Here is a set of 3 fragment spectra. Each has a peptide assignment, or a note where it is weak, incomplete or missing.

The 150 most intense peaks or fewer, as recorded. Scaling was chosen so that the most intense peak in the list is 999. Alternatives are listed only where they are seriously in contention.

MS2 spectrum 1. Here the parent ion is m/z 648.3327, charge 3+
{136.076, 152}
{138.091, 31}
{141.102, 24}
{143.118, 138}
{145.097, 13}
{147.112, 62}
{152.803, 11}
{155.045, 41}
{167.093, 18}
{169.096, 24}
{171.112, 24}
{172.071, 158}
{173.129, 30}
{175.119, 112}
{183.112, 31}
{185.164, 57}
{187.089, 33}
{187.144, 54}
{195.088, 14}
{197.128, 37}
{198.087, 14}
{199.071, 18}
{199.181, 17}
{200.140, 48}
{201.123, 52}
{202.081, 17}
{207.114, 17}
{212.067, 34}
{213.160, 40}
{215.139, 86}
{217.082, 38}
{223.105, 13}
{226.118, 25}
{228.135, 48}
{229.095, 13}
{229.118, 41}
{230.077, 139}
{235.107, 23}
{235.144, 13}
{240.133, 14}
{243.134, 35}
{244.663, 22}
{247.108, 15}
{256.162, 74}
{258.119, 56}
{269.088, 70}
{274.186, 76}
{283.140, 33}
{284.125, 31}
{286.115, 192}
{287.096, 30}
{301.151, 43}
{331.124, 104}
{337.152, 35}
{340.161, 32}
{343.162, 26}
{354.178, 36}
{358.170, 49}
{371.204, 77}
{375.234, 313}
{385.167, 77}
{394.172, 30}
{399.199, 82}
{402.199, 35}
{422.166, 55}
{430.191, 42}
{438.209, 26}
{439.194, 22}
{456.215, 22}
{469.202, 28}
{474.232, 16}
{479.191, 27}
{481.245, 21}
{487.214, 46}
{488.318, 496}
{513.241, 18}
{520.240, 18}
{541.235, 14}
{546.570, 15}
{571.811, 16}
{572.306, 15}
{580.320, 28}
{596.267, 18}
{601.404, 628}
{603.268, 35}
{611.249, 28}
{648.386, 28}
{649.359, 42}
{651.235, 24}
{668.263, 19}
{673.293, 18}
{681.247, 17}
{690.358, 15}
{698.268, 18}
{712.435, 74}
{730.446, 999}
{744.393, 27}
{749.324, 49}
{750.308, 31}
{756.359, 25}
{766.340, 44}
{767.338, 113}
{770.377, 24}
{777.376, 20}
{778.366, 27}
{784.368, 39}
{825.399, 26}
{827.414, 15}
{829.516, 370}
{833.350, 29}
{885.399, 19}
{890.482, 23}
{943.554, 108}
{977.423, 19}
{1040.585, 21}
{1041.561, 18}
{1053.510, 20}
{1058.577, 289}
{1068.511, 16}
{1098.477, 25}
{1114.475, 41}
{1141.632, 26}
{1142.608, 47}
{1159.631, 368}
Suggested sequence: GNNLGGDGVTN[Deamidated]NVEILTVR
Estimated confidence: fairly high
Not ruled out: GNNLGGDGVTNN[Deamidated]VEILTVR, very low
Positional isomers that this scan does not fully resolve.
Formula: C80H135N25O31 | Calculated mass: 1941.9756 Da | Error: +0.4 ppm
Ion assignments, taking the likeliest candidate: 175.119 = y1; 274.186 = y2; 375.234 = y3; 488.318 = y4; 244.663 = y4(2+); 601.404 = y5; 730.446 = y6; 829.516 = y7; 943.554 = y8; 1058.577 = y9; 1159.631 = y10; 580.320 = y10(2+); 744.393 = y14(2+); 172.071 = b2; 286.115 = b3; 399.199 = b4; 456.215 = b5; 513.241 = b6; 885.399 = b10; 1114.475 = b12; 712.435 = y6-H2O; 1040.585 = y9-H2O; 1041.561 = y9-NH3; 1141.632 = y10-H2O; 1142.608 = y10-NH3; 571.811 = y10-NH3(2+); 155.045 = b2-NH3; 269.088 = b3-NH3; 438.209 = b5-H2O; 439.194 = b5-NH3; 611.249 = b7-NH3; 668.263 = b8-NH3; 766.340 = b9-H2O; 767.338 = b9-NH3; 258.119 = a3; 371.204 = a4; 143.118 = LG-CO internal; 171.112 = LG internal; 173.129 = VT-CO internal; 183.112 = VT-H2O internal; 187.144 = LT-CO internal; 197.128 = LT-H2O internal; 199.071 = TN[Deamidated]-H2O internal; 200.140 = NL-CO internal; 201.123 = VT internal; 202.081 = N[Deamidated]N-CO internal; 215.139 = LT internal; 217.082 = TN[Deamidated] internal; 228.135 = NL internal; 229.095 = NN internal; 229.118 = VE internal; 230.077 = N[Deamidated]N internal; 243.134 = EI internal; 287.096 = GGDG internal; 331.124 = TN[Deamidated]N internal; 343.162 = NVE internal; 430.191 = VTN[Deamidated]N internal

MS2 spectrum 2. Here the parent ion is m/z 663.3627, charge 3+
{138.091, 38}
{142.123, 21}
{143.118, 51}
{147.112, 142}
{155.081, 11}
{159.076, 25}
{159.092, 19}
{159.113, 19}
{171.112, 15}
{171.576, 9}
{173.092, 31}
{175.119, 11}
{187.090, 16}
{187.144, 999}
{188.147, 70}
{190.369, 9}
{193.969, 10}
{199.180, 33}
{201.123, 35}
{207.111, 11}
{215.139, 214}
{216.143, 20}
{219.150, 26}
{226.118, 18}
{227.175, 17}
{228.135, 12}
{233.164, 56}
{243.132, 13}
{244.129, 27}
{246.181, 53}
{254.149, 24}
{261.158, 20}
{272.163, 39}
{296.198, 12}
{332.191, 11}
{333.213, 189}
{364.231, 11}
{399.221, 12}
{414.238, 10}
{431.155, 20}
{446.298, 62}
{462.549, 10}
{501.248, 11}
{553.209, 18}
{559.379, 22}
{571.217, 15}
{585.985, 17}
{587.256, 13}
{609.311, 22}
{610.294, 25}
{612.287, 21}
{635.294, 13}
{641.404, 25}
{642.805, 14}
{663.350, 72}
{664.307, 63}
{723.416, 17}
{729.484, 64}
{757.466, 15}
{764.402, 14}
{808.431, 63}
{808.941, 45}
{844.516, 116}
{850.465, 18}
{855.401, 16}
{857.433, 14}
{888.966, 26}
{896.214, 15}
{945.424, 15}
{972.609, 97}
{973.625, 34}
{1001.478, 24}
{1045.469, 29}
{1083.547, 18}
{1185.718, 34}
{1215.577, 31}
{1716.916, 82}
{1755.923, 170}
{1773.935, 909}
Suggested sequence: TLGTGD[Dehydrated]FENVKDGLLISVK
Estimated confidence: medium
Not ruled out: TLGTGDFE[Dehydrated]NVKDGLLISVK, very low
Positional isomers that this scan does not fully resolve.
Ion assignments, taking the likeliest candidate: 147.112 = y1; 246.181 = y2; 333.213 = y3; 446.298 = y4; 559.379 = y5; 729.484 = y7; 844.516 = y8; 972.609 = y9; 1185.718 = y11; 808.431 = y15(2+); 1716.916 = y16; 1773.935 = y17; 215.139 = b2; 272.163 = b3; 1755.923 = y17-H2O; 254.149 = b3-H2O; 187.144 = a2; 143.118 = LG-CO internal; 159.076 = GT internal; 171.112 = LG internal; 199.180 = LL-CO internal; 201.123 = IS internal; 227.175 = LL internal; 244.129 = KD internal; 399.221 = DGLL internal; 431.155 = GD[Dehydrated]FE internal; 188.147 = a2 isotope; 216.143 = b2 isotope

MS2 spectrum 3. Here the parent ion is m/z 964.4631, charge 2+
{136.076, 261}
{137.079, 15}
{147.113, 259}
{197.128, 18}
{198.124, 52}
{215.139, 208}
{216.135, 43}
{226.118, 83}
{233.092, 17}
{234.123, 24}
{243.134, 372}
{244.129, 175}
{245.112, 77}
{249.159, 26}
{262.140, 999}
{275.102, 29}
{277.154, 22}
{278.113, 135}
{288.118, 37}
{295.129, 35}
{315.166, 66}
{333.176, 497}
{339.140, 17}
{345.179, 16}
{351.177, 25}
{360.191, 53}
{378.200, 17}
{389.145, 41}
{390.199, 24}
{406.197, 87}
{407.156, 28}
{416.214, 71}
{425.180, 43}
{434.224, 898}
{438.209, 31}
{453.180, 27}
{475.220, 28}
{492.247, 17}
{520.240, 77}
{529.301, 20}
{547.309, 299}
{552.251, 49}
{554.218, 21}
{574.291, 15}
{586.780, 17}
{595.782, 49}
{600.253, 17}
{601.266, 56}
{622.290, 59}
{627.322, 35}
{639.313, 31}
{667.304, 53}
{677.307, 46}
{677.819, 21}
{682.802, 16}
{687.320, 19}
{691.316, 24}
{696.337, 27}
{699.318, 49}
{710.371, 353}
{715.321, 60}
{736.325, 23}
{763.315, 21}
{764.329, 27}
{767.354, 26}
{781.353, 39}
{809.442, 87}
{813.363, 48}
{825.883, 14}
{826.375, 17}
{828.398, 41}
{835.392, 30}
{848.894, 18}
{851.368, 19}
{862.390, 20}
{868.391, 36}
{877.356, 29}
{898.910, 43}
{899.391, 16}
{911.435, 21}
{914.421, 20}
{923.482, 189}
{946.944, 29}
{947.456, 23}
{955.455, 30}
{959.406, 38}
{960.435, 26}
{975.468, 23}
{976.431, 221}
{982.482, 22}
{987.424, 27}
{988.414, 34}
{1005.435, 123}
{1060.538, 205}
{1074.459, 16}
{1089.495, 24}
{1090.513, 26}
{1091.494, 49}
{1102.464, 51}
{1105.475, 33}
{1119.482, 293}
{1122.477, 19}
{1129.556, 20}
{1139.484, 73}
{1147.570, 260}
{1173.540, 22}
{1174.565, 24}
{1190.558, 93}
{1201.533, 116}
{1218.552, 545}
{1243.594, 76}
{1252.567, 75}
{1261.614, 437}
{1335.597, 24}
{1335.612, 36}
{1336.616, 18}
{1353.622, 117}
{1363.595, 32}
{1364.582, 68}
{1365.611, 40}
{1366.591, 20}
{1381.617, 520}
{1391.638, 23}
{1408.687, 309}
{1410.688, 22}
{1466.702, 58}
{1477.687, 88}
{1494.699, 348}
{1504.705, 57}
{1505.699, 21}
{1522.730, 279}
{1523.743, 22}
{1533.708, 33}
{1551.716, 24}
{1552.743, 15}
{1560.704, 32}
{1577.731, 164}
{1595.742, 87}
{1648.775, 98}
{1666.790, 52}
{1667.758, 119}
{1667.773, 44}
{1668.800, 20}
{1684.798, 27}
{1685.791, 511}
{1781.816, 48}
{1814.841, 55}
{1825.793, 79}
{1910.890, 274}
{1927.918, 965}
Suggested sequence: no confident match

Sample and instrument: The material is from Flavobacterium johnsoniae. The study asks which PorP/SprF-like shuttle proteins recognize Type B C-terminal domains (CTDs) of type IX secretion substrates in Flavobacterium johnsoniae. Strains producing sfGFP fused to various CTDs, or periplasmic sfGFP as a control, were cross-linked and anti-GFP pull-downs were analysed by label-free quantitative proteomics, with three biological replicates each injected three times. Digested with trypsin. What were the spectra measured on? Q Exactive Plus. The software merged each recognised isotope cluster into one peak at charge 1.